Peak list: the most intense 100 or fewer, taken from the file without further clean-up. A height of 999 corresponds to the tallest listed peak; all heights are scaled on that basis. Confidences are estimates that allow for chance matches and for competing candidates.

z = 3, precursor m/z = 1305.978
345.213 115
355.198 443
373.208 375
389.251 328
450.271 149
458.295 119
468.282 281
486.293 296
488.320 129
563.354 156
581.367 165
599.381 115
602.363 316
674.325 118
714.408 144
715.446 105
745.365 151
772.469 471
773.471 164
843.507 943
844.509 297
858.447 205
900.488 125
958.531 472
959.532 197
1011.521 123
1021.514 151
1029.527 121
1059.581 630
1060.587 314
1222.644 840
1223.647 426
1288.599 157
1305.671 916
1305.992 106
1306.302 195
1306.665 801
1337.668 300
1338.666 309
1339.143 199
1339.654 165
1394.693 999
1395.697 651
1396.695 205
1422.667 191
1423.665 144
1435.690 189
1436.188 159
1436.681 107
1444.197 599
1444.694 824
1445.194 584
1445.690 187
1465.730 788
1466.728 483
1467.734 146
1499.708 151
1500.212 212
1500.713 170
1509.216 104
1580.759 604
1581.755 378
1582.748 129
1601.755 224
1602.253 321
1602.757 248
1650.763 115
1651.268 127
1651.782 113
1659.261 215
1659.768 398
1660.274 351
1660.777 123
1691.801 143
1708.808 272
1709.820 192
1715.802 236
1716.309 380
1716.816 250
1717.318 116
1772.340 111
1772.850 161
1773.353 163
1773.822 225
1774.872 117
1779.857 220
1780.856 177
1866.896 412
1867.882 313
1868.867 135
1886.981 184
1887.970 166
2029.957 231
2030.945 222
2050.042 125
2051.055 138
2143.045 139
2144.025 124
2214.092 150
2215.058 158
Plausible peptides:
1. ATTVLLDWEPNPDHLALYSAQDAGDYTDAGLNVTLR (0.99)
Chemical formula: C173H263N45O59
Share of listed intensity explained: 83%
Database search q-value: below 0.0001
Neutral mass: 3914.912 Da
Interpreted peaks: a4 (345.213), b4-H2O (355.198), b4 (373.208), y3 (389.251), a5 (458.295), b5-H2O (468.282), b5 (486.293), y4 (488.320), b6-H2O (581.367), b6 (599.381), y5 (602.363), internal-PNPDHL (674.325), b7 (714.408), y6 (715.446), y7 (772.469), y7 13C (773.471), y8 (843.507), y8 13C (844.509), b8 (900.488), y9 (958.531), y9 13C (959.532), b9-H2O (1011.521), b9 (1029.527), y10 (1059.581), y10 13C (1060.587), y11 (1222.644), y11 13C (1223.647), b12 (1337.668), y25^2 (1338.666), b25-NH3^2 (1339.143), b25-NH3^2 13C (1339.654), y13 (1394.693), y13 13C (1395.697), y13 13C2 (1396.695), b13-NH3 (1435.690), y27^2 (1444.197), y27^2 13C (1444.694), y27^2 13C2 (1445.194), y27^2 13C3 (1445.690), y14 (1465.730), y14 13C (1466.728), y14 13C2 (1467.734), y28-H2O^2 (1499.708), y28-H2O^2 13C (1500.212), y28-H2O^2 13C2 (1500.713), y15 (1580.759), y15 13C (1581.755), y15 13C2 (1582.748), y29^2 (1601.755), y29^2 13C (1602.253), y29^2 13C2 (1602.757), y30-NH3^2 (1650.763), y30-NH3^2 13C (1651.268), y30-NH3^2 13C2 (1651.782), y30^2 (1659.261), y30^2 13C (1659.768), y30^2 13C2 (1660.274), y30^2 13C3 (1660.777), y16-NH3 (1691.801), y16 (1708.808), y16 13C (1709.820), y31^2 (1715.802), y31^2 13C (1716.309), y31^2 13C2 (1716.816), y31^2 13C3 (1717.318), y32^2 (1772.340), y32^2 13C (1772.850), y32^2 13C2 (1773.353), y17 (1779.857), y17 13C (1780.856), y18 (1866.896), b17 (1886.981), b17 13C (1887.970), y19 (2029.957), y19 13C (2030.945), b18 (2050.042), b18 13C (2051.055), y20 (2143.045), y21 (2214.092)

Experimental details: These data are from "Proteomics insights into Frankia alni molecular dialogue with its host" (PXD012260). The sample comes from Frankia alni ACN14a. The sample: strain: ACN14a. The digestion used trypsin. Recorded on Q Exactive.